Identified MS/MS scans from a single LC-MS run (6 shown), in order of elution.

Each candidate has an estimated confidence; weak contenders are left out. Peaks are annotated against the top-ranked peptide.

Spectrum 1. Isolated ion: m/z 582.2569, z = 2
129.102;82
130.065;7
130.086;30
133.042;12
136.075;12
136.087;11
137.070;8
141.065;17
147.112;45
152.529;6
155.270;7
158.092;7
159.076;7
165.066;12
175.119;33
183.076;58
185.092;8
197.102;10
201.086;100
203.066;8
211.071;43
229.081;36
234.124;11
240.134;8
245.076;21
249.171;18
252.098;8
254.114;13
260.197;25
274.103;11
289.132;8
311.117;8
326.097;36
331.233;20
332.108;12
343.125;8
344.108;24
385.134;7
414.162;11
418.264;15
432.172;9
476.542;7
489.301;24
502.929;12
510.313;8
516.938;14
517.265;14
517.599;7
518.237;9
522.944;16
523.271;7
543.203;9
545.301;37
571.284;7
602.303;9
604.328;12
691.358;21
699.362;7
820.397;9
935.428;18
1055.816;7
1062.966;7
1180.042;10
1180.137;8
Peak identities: 147.112 y1; 260.197 y2; 331.233 y3; 418.264 y4; 489.301 y5; 604.328 y6; 691.358 y7; 820.397 y8; 935.428 y9; 229.081 b2; 344.108 b3; 129.102 y1-18; 130.086 y1-17; 211.071 b2-18; 326.097 b3-18; 201.086 a2; 141.065 internal AS-18; 159.076 internal AS; 203.066 internal SD; 245.076 internal DE; 274.103 internal SDA; 332.108 internal SDE
Peptide: [+26.0157]-DSDESDASALK
Reliability: very likely
Observed mass: 1162.499 Da

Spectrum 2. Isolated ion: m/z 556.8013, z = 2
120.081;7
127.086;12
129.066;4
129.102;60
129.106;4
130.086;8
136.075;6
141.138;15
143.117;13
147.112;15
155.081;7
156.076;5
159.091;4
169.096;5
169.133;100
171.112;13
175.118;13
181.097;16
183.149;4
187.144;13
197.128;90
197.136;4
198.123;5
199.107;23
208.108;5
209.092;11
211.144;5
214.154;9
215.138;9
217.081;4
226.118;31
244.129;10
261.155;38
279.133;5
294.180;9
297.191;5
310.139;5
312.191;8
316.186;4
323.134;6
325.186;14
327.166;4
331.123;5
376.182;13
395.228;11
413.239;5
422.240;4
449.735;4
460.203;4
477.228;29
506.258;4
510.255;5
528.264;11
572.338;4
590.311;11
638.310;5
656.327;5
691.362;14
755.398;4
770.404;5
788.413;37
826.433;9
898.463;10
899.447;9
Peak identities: 147.112 y1; 261.155 y2; 376.182 y3; 477.228 y4; 590.311 y5; 691.362 y6; 788.413 y7; 197.128 b2; 325.186 b3; 422.240 b4; 129.102 y1-18; 130.086 y1-17; 244.129 y2-17; 460.203 y4-17; 770.404 y7-18; 898.463 y8-18; 899.447 y8-17; 449.735 y8-18^2; 506.258 b5-17; 169.133 a2; 297.191 a3; 171.112 internal PT-28; 181.097 internal PT-18; 187.144 internal TI-28; 198.123 internal QP-28; 199.107 internal PT; 215.138 internal TI; 217.081 internal TD; 226.118 internal QP; 294.180 internal PTI-18; 312.191 internal PTI; 316.186 internal TIT; 327.166 internal QPT; 331.123 internal TDN; 413.239 internal PTIT; 528.264 internal PTITD
Peptide: [+26.0157]-VAQPTITDNK
Reliability: very likely
Observed mass: 1111.588 Da

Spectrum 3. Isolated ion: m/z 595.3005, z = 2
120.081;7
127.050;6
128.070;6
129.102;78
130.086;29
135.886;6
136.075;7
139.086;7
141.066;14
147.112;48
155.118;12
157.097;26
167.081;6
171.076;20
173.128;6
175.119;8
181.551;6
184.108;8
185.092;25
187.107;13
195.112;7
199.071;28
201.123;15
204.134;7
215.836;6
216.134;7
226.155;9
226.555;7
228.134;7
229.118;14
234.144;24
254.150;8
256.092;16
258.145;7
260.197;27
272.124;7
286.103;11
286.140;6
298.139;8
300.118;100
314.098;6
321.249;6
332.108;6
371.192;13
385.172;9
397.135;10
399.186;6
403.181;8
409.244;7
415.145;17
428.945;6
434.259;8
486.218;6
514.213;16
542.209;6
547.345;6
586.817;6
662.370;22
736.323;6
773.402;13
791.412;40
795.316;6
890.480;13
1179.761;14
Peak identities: 147.112 y1; 260.197 y2; 547.345 y5; 662.370 y6; 791.412 y7; 890.480 y8; 128.070 b1; 185.092 b2; 300.118 b3; 399.186 b4; 129.102 y1-18; 130.086 y1-17; 773.402 y7-18; 167.081 b2-18; 157.097 a2; 272.124 a3; 371.192 a4; 173.128 internal TV-28; 201.123 internal TV; 229.118 internal VE; 314.098 internal EDS-18; 332.108 internal EDS; 403.181 internal DSTV
Peptide: [+26.0157]-TGDVEDSTVLK
Reliability: very likely
Observed mass: 1188.586 Da

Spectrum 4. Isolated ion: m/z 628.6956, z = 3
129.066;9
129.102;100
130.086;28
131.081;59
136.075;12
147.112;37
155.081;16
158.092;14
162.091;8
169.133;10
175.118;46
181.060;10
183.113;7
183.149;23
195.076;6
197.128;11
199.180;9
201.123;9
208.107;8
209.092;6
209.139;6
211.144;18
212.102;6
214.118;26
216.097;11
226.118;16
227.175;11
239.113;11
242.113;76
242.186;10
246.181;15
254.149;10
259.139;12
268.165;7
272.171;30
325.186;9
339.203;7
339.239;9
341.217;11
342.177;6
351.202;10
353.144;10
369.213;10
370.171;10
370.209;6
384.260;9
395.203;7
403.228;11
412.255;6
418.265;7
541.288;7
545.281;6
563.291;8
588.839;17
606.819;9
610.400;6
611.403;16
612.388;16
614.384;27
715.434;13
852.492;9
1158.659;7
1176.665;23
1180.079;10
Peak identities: 147.112 y1; 246.181 y2; 418.265 y4; 614.384 y6; 715.434 y7; 852.492 y8; 1176.665 y11; 588.839 y11^2; 242.113 b2; 370.171 b3; 403.228 b7^2; 129.102 y1-18; 130.086 y1-17; 201.123 y4-17^2; 1158.659 y11-18; 353.144 b3-17; 214.118 a2; 342.177 a3; 268.165 internal PVA; 325.186 internal PQV; 339.203 internal QPL; 339.239 internal PLK; 369.213 internal TPVA; 563.291 internal PQVHT
Peptide: [+26.0157]-SQQPLKPQVHTPVATVK
Reliability: very likely
Observed mass: 1883.065 Da

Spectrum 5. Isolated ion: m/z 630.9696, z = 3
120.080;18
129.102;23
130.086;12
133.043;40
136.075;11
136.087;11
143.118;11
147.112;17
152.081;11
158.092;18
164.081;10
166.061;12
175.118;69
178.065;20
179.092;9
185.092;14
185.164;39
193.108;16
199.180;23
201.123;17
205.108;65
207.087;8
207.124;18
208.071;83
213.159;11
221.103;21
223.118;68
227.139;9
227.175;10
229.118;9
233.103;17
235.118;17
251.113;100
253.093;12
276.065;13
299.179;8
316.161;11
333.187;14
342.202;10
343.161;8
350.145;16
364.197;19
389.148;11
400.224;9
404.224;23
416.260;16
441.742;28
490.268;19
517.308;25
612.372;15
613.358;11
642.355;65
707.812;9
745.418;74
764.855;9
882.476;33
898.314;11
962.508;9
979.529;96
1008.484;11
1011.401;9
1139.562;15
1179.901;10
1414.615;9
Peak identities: 175.118 y1; 333.187 y3; 404.224 y4; 517.308 y5; 745.418 y7; 882.476 y8; 441.742 y8^2; 979.529 y9; 490.268 y9^2; 1139.562 y10; 1414.615 y12; 707.812 y12^2; 251.113 b2; 364.197 b3; 158.092 y1-17; 316.161 y3-17; 962.508 y9-17; 233.103 b2-18; 223.118 a2; 199.180 internal LL-28; 201.123 internal LD-28; 207.124 internal PH-28; 227.175 internal LL; 229.118 internal LD; 235.118 internal PH; 253.093 internal HD; 276.065 internal DC[+57.0215]; 342.202 internal LLD; 350.145 internal PHD; 389.148 internal LDC[+57.0215]; 133.043 immonium C(cam)
Peptide: [+26.0157]-SHLLDC[+57.0215]C[+57.0215]PHDILAGTR
Reliability: very likely
Observed mass: 1889.887 Da

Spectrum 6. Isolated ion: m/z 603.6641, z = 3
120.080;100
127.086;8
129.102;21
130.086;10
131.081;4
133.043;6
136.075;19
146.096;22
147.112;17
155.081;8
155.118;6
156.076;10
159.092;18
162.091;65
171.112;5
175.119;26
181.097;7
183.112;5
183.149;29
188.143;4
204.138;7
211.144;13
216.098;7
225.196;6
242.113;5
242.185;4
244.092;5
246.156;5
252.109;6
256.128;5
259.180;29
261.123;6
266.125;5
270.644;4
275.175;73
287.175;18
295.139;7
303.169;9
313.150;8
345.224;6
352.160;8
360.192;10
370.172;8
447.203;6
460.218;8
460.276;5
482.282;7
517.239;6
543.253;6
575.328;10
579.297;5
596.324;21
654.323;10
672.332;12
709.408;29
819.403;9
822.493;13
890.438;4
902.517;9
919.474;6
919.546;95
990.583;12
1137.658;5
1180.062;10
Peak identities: 175.119 y1; 246.156 y2; 345.224 y3; 482.282 y4; 596.324 y5; 709.408 y6; 822.493 y7; 919.546 y8; 460.276 y8^2; 990.583 y9; 1137.658 y10; 303.169 b2; 360.192 b3; 672.332 b6; 819.403 b7; 890.438 b8; 579.297 y5-17; 902.517 y8-17; 654.323 b6-18; 275.175 a2; 127.086 internal GP-28; 155.081 internal GP; 171.112 internal VA; 183.149 internal PI-28; 211.144 internal PI; 216.098 internal TN; 252.109 internal NH; 256.128 internal GPT; 295.139 internal PTN-18; 313.150 internal PTN; 370.172 internal GPTN; 460.218 internal PTNF; 575.328 internal PIINH; 120.080 immonium F; 136.075 immonium Y
Peptide: [+26.0157]-LYGPTNFAPIINHVAR
Reliability: very likely
Observed mass: 1807.970 Da

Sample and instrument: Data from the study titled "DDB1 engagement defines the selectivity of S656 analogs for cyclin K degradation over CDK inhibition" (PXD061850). The sample originates from Homo sapiens. Conditions of this sample: strain: OCI-AML5; material: cells. The protease here was trypsin. The mass spectrometer used was Q Exactive HF, with HCD as the fragmentation method.